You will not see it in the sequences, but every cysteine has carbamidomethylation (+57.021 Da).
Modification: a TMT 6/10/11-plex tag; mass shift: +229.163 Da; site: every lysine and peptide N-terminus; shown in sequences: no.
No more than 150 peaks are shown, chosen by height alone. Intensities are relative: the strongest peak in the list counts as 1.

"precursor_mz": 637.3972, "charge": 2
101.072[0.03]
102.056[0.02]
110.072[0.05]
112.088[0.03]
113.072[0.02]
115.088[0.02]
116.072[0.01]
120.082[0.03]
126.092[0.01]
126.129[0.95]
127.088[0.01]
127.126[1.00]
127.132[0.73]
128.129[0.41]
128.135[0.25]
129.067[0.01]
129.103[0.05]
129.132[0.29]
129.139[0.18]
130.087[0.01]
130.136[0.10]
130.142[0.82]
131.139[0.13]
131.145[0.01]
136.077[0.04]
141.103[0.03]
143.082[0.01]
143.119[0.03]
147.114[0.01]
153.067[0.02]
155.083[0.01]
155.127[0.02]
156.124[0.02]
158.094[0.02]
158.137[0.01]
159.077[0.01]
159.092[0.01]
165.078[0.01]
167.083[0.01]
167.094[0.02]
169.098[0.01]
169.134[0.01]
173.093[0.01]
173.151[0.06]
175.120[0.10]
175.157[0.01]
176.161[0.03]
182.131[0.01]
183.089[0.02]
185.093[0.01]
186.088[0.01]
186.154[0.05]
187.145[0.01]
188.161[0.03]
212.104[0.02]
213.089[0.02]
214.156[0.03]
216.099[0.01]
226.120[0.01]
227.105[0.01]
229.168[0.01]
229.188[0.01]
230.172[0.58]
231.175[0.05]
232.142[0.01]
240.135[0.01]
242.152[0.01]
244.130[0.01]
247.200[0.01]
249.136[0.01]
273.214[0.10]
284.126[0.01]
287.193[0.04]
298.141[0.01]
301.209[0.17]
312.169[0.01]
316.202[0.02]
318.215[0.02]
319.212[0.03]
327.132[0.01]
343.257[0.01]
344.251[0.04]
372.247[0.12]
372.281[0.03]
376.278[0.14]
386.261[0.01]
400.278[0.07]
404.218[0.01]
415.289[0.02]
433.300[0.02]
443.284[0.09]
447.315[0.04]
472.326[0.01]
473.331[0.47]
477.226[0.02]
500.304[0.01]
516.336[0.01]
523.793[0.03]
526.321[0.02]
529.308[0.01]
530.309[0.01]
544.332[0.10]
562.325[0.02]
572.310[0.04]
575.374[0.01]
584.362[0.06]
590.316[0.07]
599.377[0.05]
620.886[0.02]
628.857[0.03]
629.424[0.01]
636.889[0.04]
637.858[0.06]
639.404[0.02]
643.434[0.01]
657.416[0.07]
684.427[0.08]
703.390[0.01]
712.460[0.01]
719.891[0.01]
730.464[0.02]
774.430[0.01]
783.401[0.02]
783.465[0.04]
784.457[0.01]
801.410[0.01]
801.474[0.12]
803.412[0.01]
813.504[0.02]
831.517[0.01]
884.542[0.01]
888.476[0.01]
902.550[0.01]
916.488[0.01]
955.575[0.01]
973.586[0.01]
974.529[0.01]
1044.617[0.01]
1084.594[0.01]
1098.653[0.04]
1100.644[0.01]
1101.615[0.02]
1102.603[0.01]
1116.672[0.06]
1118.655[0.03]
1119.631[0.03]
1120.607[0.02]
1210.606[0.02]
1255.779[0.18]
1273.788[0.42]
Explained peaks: -
Peptide call: not identified

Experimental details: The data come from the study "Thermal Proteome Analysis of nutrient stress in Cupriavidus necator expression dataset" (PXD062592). The sample is from Cupriavidus necator H16. Conditions of this sample: strain: H16; material: cells. Protease for the digest: trypsin. Recorded on Q Exactive. Fragment m/z values are singly charged equivalents where a charge could be assigned, and as recorded otherwise.